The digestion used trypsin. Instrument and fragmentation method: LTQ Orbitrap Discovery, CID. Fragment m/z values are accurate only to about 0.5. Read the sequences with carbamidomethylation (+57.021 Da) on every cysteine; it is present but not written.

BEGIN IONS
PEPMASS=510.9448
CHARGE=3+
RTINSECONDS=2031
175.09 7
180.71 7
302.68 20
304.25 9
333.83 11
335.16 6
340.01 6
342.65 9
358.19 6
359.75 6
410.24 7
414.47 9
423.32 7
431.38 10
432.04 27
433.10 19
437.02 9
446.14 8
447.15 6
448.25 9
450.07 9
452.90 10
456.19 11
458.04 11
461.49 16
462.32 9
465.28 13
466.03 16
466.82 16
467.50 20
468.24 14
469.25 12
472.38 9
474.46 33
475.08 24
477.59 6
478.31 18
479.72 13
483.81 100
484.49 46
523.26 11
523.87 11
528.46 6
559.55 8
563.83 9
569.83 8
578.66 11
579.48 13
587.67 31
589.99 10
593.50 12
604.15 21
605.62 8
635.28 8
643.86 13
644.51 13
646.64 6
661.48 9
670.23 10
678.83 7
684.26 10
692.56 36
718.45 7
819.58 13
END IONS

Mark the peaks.
y1 +R	175.09
y2 +E	304.25
y4 +HY	604.15
y5 +N	718.45
y5²⁺	359.75
y6 +T	819.58
y7²⁺ +L	466.82
y8²⁺ +L	523.26
y9²⁺ +K	587.67
y10²⁺ +L	643.86
y11²⁺ +P	692.56
b3 +M[Oxidation]PL	358.19
b11²⁺	678.83
b4-H2O	468.24

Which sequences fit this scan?
M[Oxidation]PLKLLTNHYER (99%)

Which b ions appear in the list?
b3 and b11.

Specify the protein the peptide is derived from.
Ryanodine receptor 1 (Ryr1, E9PZQ0), residues 2640 to 2651 (not unique: other genes encoding it, 1).

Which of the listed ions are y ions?
y1, y2, y4, y5, y6, y7, y8, y9, y10 and y11.